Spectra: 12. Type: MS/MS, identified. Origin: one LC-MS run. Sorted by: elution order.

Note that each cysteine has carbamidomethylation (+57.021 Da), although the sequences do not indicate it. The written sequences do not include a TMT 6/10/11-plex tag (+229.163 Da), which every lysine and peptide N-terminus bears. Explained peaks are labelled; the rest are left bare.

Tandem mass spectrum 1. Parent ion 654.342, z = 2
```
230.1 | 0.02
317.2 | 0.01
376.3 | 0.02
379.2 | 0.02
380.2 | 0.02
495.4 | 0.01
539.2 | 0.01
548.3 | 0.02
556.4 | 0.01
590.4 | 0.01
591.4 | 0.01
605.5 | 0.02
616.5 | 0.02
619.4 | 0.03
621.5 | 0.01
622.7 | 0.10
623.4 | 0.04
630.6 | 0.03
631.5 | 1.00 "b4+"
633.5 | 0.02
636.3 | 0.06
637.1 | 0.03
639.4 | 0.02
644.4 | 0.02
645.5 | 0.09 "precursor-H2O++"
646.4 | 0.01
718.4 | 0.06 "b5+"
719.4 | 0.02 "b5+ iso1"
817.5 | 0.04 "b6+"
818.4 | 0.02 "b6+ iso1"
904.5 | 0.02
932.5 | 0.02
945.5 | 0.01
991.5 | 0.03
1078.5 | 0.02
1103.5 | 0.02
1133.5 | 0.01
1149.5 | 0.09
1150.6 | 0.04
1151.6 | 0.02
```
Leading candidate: TNSVSVDGGSR (0.95)
Formula: C49[13C]4H91N16[15N]O21 | Calculated mass: 1306.6680 Da | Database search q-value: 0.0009

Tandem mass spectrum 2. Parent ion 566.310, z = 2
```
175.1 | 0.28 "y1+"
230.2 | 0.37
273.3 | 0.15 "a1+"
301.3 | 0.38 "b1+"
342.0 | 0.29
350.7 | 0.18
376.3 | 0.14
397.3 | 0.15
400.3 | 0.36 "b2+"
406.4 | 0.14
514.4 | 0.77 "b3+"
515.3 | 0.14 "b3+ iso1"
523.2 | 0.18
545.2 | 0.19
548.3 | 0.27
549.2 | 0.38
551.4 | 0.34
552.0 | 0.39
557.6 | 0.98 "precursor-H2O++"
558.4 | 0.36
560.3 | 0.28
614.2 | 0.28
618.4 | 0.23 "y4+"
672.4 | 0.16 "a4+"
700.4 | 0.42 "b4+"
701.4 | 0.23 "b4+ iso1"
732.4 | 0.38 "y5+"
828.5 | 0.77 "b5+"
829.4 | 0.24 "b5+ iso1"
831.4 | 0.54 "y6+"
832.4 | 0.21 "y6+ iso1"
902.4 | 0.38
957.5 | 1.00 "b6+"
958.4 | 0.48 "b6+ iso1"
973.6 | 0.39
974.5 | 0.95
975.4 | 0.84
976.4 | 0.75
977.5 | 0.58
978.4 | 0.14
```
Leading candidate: AVNWQER (0.99)
Formula: C47[13C]4H79N14[15N]O14 | Calculated mass: 1130.6035 Da | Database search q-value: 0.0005

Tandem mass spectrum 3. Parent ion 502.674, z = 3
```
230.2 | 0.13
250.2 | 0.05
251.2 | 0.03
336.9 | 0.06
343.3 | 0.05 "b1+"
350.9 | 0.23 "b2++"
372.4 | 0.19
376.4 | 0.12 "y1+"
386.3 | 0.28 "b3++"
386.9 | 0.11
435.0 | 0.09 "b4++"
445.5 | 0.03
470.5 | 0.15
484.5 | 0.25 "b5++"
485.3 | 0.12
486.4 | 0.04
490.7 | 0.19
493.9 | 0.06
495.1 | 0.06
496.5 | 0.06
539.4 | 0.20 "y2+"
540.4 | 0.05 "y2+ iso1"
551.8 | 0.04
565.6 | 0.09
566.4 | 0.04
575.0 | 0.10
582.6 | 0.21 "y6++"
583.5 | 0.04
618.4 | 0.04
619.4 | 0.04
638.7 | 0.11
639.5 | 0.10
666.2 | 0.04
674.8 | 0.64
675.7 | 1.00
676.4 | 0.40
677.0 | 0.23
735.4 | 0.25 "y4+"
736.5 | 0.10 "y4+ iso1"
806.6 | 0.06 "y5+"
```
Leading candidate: IKAPVYK (0.99)
Formula: C64[13C]12H127N12[15N]3O15 | Calculated mass: 1504.9950 Da | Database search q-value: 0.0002

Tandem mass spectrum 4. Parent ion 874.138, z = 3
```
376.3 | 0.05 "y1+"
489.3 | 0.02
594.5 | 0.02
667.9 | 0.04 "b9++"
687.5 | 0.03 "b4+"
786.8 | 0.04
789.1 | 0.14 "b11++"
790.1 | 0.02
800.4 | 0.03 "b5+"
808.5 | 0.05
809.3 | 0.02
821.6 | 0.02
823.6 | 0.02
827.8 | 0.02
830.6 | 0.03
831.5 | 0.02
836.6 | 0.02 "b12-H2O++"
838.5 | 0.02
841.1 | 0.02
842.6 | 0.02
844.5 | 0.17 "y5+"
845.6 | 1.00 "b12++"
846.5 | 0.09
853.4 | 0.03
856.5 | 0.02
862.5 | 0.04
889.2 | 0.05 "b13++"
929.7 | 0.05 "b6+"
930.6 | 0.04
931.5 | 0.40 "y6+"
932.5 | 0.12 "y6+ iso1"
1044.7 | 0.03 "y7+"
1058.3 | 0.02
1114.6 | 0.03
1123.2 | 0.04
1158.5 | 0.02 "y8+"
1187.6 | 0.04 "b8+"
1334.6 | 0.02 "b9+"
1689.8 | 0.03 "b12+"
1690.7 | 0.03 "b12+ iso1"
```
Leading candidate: QMVVLEEEFQNISPEELK (0.99)
Formula: C111[13C]8H192N24[15N]2O37S | Calculated mass: 2619.3872 Da | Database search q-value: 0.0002

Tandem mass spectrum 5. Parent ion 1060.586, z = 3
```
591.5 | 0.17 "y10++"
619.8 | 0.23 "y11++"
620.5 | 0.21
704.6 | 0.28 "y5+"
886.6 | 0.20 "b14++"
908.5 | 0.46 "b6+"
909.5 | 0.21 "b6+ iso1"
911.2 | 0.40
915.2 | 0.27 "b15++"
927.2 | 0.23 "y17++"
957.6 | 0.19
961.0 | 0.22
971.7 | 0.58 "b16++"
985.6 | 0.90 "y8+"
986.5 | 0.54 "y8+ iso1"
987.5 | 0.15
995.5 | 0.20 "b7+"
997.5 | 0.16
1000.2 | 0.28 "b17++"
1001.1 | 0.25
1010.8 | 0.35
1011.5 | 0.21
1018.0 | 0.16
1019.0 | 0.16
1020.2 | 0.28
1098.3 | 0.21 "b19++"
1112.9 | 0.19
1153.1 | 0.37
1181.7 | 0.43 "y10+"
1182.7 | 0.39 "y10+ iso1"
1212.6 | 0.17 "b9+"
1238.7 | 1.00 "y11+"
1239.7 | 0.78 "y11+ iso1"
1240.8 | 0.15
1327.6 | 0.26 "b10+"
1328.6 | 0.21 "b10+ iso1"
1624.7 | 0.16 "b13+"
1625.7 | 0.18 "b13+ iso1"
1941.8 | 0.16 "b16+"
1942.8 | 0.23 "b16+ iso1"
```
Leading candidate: IVGYFVSGCDPSIM(ox)GIGPVPAISGALK (0.90)
Formula: C139[13C]8H237N31[15N]2O40S2 | Calculated mass: 3178.7176 Da | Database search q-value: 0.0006

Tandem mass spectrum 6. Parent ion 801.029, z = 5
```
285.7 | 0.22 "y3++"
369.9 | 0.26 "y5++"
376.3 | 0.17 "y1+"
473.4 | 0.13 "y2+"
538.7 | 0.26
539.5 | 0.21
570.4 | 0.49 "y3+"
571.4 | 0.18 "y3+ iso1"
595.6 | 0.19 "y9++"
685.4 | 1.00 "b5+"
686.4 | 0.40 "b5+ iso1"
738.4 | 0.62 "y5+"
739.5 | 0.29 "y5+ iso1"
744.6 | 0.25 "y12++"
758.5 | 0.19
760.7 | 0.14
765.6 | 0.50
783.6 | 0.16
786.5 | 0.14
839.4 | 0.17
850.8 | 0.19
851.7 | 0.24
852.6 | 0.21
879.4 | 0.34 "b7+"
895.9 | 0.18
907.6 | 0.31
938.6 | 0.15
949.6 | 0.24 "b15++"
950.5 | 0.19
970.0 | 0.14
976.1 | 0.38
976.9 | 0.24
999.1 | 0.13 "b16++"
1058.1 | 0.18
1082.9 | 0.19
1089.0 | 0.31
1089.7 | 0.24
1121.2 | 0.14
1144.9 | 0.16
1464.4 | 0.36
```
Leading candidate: AGEVVPPAMYQFSQYVCQQTGLQIPQLPAPPK (0.90)
Formula: C177[13C]8H288N42[15N]2O50S2 | Calculated mass: 4000.0996 Da | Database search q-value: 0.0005

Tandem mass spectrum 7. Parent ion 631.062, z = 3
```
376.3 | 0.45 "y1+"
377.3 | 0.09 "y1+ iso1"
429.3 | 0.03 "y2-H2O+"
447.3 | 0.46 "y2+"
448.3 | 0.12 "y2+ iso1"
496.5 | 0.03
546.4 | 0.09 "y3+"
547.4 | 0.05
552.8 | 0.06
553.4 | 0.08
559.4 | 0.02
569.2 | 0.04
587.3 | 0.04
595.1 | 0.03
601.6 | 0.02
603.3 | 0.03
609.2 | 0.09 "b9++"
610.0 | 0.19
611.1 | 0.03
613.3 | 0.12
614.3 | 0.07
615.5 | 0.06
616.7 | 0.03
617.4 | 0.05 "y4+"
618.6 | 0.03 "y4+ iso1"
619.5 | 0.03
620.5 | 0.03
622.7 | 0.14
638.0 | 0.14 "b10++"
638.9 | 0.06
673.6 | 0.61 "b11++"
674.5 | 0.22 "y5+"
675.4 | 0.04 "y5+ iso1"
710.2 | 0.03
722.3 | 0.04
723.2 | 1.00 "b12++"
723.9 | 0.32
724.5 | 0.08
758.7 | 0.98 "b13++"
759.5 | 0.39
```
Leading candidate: LSSLDVFIIGAVAK (0.90)
Formula: C83[13C]8H153N17[15N]2O23 | Calculated mass: 1890.1596 Da | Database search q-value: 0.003

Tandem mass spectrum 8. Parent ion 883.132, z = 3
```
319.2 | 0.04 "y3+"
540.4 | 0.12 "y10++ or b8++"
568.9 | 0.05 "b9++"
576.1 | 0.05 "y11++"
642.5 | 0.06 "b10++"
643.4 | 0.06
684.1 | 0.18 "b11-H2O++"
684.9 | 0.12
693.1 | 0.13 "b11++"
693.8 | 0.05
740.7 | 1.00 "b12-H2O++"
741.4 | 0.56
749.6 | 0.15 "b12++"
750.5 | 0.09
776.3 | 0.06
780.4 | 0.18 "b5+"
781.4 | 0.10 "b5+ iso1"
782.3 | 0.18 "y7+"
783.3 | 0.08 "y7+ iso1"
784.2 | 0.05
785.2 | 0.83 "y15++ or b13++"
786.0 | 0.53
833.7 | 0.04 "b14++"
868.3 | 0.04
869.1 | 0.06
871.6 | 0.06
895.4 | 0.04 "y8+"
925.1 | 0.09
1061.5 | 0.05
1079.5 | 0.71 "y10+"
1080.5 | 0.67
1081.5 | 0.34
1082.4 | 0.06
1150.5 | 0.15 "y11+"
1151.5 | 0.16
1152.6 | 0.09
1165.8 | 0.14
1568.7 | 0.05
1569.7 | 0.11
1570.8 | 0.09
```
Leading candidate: APPWVPAMGFTLAPSLGCFVGSR (0.90)
Formula: C120[13C]4H188N29[15N]O30S2 | Calculated mass: 2646.3654 Da | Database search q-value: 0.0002

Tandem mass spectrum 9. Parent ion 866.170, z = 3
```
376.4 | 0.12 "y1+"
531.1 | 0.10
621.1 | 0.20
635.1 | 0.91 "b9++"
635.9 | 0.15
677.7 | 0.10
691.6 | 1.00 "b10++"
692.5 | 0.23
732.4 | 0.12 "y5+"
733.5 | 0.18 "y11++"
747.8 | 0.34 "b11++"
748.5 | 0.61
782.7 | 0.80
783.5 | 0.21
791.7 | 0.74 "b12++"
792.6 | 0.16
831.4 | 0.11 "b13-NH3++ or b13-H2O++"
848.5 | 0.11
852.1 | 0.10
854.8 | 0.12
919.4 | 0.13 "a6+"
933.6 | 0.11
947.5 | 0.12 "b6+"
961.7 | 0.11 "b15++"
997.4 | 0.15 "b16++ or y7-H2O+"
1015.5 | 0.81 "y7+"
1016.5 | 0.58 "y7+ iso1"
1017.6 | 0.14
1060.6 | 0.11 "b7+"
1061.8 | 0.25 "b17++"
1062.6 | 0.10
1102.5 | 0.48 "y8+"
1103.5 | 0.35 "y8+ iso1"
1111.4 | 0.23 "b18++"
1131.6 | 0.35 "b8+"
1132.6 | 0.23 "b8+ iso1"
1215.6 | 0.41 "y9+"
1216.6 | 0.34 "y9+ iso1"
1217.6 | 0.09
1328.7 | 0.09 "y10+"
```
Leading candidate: SLQELFLAHILSPWGAEVK (0.99)
Formula: C117[13C]8H196N26[15N]2O31 | Calculated mass: 2595.4830 Da | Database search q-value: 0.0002

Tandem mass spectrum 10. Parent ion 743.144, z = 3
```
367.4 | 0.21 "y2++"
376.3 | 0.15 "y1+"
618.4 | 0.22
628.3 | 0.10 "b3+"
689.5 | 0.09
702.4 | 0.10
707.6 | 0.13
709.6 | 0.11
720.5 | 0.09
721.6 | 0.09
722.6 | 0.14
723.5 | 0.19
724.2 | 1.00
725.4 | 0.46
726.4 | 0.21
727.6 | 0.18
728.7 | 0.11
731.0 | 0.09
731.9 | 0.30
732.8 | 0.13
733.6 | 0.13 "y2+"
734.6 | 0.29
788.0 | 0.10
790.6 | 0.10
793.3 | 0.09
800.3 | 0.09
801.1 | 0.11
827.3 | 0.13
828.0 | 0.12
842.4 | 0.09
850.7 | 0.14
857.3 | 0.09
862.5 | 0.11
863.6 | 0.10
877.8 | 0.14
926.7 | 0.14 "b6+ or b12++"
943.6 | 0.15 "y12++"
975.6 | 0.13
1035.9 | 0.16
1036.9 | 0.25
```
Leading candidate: LWVGQLLQLVDKK (0.90)
Formula: C97[13C]12H182N21[15N]3O24 | Calculated mass: 2226.4072 Da | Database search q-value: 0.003

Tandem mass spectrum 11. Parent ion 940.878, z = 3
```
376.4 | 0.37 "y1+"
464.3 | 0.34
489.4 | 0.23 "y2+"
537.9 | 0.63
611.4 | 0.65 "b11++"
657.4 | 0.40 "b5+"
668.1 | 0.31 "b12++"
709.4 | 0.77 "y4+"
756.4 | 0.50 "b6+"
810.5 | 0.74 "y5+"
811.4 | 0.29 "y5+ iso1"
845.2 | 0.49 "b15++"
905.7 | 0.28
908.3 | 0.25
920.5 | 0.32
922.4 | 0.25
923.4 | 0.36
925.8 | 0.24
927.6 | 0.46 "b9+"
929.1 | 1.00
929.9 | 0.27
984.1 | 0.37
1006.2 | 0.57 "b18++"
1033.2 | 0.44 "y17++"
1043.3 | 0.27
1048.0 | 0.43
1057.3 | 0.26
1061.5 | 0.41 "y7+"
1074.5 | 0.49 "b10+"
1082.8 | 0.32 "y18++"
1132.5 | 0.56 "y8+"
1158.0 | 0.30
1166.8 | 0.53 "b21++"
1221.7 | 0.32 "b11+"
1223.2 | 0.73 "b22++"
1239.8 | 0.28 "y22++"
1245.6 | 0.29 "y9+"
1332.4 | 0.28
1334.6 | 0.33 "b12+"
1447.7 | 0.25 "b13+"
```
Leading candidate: LAATAVGGGFFLLQLANHTGYIK (0.99)
Formula: C127[13C]8H212N30[15N]2O33 | Calculated mass: 2819.6104 Da | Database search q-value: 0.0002

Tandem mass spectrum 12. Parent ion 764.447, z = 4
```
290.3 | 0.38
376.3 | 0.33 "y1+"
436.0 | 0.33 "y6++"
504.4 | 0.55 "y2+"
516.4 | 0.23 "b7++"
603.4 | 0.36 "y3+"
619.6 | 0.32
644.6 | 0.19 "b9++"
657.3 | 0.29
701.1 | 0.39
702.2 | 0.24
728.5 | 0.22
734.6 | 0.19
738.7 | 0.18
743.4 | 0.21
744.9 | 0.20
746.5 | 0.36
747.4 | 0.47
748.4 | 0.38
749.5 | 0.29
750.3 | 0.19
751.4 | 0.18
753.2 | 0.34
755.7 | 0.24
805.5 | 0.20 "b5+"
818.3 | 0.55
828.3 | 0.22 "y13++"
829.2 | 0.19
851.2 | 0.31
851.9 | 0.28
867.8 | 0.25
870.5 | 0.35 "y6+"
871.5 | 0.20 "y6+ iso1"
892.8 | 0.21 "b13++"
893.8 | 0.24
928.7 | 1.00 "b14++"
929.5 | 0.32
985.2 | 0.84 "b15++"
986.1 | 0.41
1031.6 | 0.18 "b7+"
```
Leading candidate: IYVAELIQQLQQQALSEPAVVQK (0.90)
Formula: C133[13C]8H234N32[15N]2O40 | Calculated mass: 3053.7531 Da | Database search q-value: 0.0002

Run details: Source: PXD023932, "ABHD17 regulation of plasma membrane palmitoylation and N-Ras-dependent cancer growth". The sample was prepared from Homo sapiens. OCI-AML3 cells treated with inhibitors and metabolically labelled with 17-octadecynoic acid (17-ODYA); click-chemistry enrichment of palmitoylated proteins, digestion, likely isobaric multiplexing; Orbitrap Fusion/Fusion Lumos LC-MS/MS. Enzyme used for proteolysis: trypsin. Fragmentation mode: CID. Fragment masses are of low resolution, good to about 0.5 m/z.